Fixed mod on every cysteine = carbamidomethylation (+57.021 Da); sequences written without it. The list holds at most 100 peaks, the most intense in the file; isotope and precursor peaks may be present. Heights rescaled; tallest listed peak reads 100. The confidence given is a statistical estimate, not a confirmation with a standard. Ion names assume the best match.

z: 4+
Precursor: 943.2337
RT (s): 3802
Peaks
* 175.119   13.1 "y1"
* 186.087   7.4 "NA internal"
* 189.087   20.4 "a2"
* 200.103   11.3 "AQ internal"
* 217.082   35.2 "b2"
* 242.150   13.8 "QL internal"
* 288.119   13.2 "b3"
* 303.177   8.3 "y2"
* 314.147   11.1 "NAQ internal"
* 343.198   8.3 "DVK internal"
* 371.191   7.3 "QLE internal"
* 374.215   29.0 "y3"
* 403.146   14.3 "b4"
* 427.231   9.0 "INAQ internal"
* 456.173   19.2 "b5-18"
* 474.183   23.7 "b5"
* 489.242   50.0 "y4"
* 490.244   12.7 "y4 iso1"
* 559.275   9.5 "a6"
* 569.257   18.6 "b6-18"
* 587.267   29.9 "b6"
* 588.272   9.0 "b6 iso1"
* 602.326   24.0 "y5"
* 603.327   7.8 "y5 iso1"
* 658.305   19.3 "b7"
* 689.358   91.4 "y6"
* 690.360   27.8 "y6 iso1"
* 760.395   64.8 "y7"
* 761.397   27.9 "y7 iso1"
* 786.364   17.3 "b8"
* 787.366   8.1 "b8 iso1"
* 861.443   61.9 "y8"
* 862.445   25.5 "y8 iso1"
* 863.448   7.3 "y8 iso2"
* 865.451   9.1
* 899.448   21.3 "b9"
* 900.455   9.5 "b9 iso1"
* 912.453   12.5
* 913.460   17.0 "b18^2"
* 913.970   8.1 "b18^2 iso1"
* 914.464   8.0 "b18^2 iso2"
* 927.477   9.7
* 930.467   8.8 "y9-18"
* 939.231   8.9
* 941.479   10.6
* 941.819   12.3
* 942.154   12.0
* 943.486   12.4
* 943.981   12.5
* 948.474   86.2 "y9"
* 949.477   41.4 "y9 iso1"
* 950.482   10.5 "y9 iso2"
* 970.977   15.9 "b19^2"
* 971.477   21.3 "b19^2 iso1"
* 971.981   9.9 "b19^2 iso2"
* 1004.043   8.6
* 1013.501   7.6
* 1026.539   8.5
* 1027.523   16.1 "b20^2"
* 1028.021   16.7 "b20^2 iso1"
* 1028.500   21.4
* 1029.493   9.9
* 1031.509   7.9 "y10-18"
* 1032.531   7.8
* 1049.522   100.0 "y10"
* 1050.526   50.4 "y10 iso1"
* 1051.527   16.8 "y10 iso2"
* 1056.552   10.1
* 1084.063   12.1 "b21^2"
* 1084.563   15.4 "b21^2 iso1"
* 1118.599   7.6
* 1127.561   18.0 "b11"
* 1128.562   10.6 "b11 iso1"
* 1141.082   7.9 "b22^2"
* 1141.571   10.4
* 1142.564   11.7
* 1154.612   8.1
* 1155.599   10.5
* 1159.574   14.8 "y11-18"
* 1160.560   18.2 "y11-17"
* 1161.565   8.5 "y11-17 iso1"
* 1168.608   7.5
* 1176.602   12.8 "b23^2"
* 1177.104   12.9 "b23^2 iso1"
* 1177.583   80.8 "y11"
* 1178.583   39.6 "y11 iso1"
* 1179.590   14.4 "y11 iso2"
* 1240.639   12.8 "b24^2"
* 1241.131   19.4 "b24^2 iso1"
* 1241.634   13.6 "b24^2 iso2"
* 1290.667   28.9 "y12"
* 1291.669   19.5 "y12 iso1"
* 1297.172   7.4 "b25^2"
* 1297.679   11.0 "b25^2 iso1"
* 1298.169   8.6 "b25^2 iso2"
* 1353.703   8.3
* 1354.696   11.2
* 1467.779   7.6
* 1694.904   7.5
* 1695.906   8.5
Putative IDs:
- SEADALAQLEVGEDVKGIDIINAQLQTSTASIDAQR (near certain, 99%)
Modified residues: none
Chemical formula: C158H265N45O61
Calculated monoisotopic mass: 3768.9018 Da
Mass error: +1.0 ppm
Cleavages seen: 27 of 35
Order not fixed by the main ion series: S1-E2, E10-V11, G12-I18

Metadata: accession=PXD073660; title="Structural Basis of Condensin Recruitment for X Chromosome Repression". Organism(s): Caenorhabditis elegans. Recombinant proteins cross-linked with 0.5 mM BS3, cross-linked bands excised from SDS-PAGE, in-gel trypsin digest; Vanquish Neo with 50 cm µPAC Neo column, 60 min gradient; Orbitrap Ascend DDA, stepped HCD. Conditions of this sample: treatment: BS3 cross-linking; dose: 0.5 mM BS3; extract: in-gel trypsin digest of cross-linked bands. The proteins had been digested by trypsin. Measurements were performed with Orbitrap Ascend as the instrument.